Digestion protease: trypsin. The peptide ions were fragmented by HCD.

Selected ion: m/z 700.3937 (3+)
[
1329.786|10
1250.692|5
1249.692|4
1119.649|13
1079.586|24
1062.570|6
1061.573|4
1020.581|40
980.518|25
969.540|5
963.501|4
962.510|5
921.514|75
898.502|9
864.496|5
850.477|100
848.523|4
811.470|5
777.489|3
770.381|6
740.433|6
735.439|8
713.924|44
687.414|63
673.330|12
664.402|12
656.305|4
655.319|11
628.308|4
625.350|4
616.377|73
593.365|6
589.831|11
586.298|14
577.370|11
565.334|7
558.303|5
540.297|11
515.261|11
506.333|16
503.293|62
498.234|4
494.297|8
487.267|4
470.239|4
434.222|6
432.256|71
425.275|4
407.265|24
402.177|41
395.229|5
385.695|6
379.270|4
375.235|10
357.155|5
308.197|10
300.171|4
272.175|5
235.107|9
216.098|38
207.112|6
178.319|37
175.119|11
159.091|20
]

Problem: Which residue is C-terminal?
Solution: R = arginine.

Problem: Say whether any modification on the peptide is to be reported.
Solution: None to report.

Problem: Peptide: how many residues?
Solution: The peptide has 20 residues.

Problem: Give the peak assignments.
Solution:
159.091 imm W
175.119 y1
207.112 internal AY-CO
216.098 b2
235.107 internal AY
272.175 internal WL-CO
300.171 internal WL
308.197 internal PPL
375.235 y3
395.229 internal SPPL
402.177 b3
407.265 internal PPLV
432.256 y4
487.267 a4
498.234 b4-NH3
503.293 y5
506.333 internal PPLVV
515.261 b4
558.303 a5
577.370 internal PPLVVA
586.298 b5
616.377 y6
655.319 b6-H2O
656.305 b6-NH3
673.330 b6
687.414 y7
713.924 y14^2
770.381 b7
850.477 y8
921.514 y9
962.510 b9-H2O
963.501 b9-NH3
980.518 b9
1020.581 y10
1061.573 b10-H2O
1062.570 b10-NH3
1079.586 b10
1119.649 y11
1249.692 b12
1250.692 b12+i
1329.786 y13

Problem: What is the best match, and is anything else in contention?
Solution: TNWLASPPLVVAYALAGTVR
How sure: high
Alternatives: none